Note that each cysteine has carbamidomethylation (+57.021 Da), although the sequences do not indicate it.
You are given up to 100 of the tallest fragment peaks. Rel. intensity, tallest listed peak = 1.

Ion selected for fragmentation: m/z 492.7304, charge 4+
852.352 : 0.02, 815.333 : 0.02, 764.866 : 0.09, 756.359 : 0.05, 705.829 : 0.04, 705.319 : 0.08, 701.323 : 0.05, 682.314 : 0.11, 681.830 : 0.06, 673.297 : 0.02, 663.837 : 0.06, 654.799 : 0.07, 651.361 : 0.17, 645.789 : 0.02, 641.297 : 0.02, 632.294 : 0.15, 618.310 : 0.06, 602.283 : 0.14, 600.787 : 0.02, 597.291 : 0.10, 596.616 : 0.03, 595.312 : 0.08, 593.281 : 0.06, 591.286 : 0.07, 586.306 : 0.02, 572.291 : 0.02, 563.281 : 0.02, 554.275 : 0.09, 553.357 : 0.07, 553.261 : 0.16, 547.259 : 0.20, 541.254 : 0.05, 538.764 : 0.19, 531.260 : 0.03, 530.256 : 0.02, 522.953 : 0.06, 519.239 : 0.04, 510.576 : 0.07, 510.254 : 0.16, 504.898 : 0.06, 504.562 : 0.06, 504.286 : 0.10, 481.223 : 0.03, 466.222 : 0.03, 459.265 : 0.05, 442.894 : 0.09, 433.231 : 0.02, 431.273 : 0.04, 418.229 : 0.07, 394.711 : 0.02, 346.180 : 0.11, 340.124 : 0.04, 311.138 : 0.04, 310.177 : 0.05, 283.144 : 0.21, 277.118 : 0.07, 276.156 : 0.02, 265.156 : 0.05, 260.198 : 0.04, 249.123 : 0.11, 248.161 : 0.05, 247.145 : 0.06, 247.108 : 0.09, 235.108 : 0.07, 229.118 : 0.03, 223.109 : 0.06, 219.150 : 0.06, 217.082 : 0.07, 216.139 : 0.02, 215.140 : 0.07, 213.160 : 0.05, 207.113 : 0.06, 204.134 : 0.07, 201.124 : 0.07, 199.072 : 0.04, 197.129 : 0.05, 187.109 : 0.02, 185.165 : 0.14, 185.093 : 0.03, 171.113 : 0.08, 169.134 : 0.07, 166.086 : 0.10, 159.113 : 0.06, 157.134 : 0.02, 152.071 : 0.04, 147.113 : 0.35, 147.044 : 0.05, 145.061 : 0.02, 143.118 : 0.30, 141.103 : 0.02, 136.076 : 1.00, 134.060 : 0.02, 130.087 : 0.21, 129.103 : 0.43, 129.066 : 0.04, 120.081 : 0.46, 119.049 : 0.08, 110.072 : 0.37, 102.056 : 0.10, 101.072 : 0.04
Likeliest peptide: YFESDHLGSGSHFSNRK
Probability correct: 0.99
Other possibilities: n/a
PTMs: none
Error: +0.2 ppm
Share of listed intensity explained: 59%
Backbone bonds with an ion: 11 of 16
Protein match: Uveal autoantigen with coiled-coil domains and ankyrin repeats (UACA, Q9BZF9)
Residues: 375-391
Measured neutral mass: 1966.892 Da
Fragment matches:
102.056 immonium E
110.072 immonium H
120.081 immonium F
129.103 y1-H2O
130.087 y1-NH3
136.076 immonium Y
143.118 int. LG-CO
145.061 int. GS
147.113 y1
171.113 int. LG
199.072 int. ES-H2O
207.113 int. FS-CO
217.082 int. ES
235.108 int. FS
249.123 int. FE-CO
277.118 int. FE
283.144 a2
311.138 b2
340.124 int. SDH
394.711 y6 2+
442.894 y12 3+
504.286 y4
510.254 y9 2+
530.256 y10-NH3 2+
538.764 y10 2+
553.261 y15 3+
586.306 y11-H2O 2+
595.312 y11 2+
602.283 y16 3+
651.361 y5
663.837 y12 2+
756.359 y14-NH3 2+
764.866 y14 2+

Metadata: Origin (species): Homo sapiens. Conditions of this sample: method: Q Exactive, LC-MS/MS. Cleaved with trypsin. Dissociation method: HCD.